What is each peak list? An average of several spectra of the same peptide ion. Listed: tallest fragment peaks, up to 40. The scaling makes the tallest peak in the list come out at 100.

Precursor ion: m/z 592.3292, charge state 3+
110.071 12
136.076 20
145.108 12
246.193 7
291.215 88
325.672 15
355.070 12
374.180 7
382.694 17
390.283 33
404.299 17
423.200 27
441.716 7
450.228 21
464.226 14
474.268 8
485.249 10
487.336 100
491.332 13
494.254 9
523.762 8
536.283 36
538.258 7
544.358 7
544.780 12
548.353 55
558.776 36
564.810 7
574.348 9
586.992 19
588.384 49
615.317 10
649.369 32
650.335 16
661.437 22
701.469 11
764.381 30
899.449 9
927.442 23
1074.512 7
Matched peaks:
136.076: imm. Y
145.108: whole tag
291.215: y1
325.672: b4^2
374.180: b5-NH3^2
382.694: b5^2
390.283: y2
464.226: b6^2
487.336: y3
588.384: y4
650.335: b4
701.469: y5
764.381: b5
899.449: a6
927.442: b6
1074.512: b7
Putative peptide: (+144.10)-RAYDNYFITPVK(+144.10)
Assignment confidence: 99%
Modified residues: an iTRAQ 4-plex tag on the N-terminus and an iTRAQ 4-plex tag on K12
Explained intensity: 53%

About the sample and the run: Organism(s): Plasmodium falciparum. Fragmentation by HCD.